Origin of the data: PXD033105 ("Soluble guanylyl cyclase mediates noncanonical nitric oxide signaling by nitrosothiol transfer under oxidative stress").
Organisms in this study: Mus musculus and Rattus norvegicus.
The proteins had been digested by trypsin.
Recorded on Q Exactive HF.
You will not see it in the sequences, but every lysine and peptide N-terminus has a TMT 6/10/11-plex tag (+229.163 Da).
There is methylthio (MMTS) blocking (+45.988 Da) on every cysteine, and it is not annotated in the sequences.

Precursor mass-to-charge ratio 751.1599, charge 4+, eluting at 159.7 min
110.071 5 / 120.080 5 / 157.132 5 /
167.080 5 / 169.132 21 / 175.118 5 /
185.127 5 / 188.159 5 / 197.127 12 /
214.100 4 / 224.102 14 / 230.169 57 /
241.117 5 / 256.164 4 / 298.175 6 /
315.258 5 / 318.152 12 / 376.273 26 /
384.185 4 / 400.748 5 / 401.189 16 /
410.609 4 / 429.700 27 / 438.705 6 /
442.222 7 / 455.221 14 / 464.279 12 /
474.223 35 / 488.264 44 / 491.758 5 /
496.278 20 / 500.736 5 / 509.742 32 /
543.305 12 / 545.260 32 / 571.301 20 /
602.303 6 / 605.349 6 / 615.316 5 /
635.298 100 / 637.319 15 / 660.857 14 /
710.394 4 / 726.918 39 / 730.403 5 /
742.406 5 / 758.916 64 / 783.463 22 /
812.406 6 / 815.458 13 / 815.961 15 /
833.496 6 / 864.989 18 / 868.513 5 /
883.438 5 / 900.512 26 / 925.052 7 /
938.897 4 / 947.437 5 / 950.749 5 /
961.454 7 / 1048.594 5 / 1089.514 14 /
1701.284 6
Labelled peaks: cleaved tag = 230.169; int AAI = 256.164; int PVT = 298.175; y1 = 376.273; int PSGAA = 384.185; int PSGAAA = 455.221; y6-CH4SO 2+ = 464.279; b3 = 488.264; y6 2+ = 496.278; b4-CH4SO = 571.301; b4 = 635.298; y9 2+ = 660.857; y10 2+ = 710.394; y11-CH4SO 2+ = 726.918; y11 2+ = 758.916; y12-CH4SO 2+ = 783.463; b7-CH4SO = 812.406; y12 2+ = 815.458; y12 2+ isotope = 815.961; y13 2+ = 864.989; y14-CH4SO 2+ = 868.513; b8-CH4SO = 883.438; y14 2+ = 900.512; b8 = 947.437; b10 = 1089.514
Proposed peptide: NSGM(+15.99)PSGAAAIAVLPVTLDTPM(+15.99)NRK, 0.99
Mods: oxidation on M4 and oxidation on M22; Formula: C123[13C]8H223N33[15N]2O40S2; Theoretical neutral mass: 3000.6142 Da; Cleavages seen: 12 of 24; From protein: Dihydropteridine reductase (Qdpr, P11348); Protein positions: 165-189; Organism: Rattus norvegicus